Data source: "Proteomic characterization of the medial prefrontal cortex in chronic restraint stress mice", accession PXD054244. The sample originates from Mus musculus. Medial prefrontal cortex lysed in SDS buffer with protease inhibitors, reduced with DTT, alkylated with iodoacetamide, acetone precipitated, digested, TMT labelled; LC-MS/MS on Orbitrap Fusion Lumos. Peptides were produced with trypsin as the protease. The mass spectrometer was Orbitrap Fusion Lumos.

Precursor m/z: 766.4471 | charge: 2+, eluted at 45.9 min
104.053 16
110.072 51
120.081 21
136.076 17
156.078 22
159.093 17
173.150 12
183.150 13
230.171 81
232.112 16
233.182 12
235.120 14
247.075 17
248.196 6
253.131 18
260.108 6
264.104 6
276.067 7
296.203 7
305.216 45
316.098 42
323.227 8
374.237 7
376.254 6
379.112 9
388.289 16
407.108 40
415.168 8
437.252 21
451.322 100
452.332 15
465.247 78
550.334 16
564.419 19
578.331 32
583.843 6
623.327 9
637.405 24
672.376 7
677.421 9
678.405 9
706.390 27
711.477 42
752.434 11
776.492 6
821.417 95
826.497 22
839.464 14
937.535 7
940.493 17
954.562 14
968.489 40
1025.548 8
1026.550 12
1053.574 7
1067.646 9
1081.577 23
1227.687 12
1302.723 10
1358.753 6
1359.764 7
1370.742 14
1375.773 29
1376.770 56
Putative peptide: [TMTpro]-C[Carbamidomethyl]IQDFLK[TMTpro]
Probability correct: 0.99
Calculated mass: 1530.8725 Da; Mass error: +4.6 ppm; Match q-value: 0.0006; Protein match: BTB/POZ domain-containing protein KCTD16 (Kctd16, Q5DTY9); Residues: 397-403; Order taken from the database: none
Ions assigned: 451.322: y1; 711.477: y3; 826.497: y4; 954.562: y5; 1067.646: y6; 465.247: b1; 578.331: b2; 706.390: b3; 821.417: b4; 968.489: b5; 1081.577: b6; 937.535: y5-NH3; 437.252: a1; 550.334: a2; 940.493: a5; 1053.574: a6; 120.081: imm(F); 305.216: tag ion